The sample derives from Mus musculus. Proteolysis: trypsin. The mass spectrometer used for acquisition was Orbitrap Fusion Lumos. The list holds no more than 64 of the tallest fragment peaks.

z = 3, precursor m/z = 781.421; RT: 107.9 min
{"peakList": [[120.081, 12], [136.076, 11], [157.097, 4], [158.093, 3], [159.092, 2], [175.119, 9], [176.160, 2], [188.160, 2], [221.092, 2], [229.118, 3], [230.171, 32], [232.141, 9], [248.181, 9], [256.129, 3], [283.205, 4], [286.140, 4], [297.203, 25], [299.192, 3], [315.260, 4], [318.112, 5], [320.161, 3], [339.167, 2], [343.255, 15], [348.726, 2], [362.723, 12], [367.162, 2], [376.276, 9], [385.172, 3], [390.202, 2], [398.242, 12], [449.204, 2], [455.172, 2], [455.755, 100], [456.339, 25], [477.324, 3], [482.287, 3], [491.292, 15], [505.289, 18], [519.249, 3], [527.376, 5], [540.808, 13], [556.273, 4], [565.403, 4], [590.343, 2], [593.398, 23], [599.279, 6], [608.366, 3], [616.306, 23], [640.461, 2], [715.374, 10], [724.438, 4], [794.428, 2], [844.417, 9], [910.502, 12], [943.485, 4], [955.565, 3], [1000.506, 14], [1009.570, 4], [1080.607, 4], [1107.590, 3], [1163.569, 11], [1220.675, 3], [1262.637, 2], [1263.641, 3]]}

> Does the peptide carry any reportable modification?
Yes. Mods: a TMT 6/10/11-plex tag on the N-terminus.

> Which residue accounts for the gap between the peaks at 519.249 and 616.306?
The gap comes to 97.057. The residue that fits is proline (P), residue mass 97.053.

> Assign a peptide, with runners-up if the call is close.
(+229.16)-LLHMADVAVYGVEVPGTEGR
Reliability: 0.99
Alternatives: none close

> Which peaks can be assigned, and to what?
175.119: y1; 232.141: y2; 519.249: y5; 616.306: y6; 715.374: y7; 844.417: y8; 943.485: y9; 1000.506: y10; 1163.569: y11; 1262.637: y12; 343.255: b1; 456.339: b2; 593.398: b3; 297.203: b3^2; 724.438: b4; 362.723: b4^2; 398.242: b5^2; 910.502: b6; 455.755: b6^2; 1009.570: b7; 505.289: b7^2; 1080.607: b8; 540.808: b8^2; 590.343: b9^2; 158.093: y1-NH3; 599.279: y6-NH3; 315.260: a1; 565.403: a3; 157.097: internal GV; 221.092: internal YG; 229.118: internal VE; 256.129: internal PGT; 286.140: internal ADV; 318.112: internal MAD; 320.161: internal VYG; 385.172: internal PGTE; 449.204: internal YGVE; 455.172: internal HMAD; 136.076: imm Y; 230.171: cleaved tag; 1263.641: y12 13C

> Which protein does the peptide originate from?
Long-chain fatty acid transport protein 4 (Slc27a4, Q91VE0), residues 528 to 547.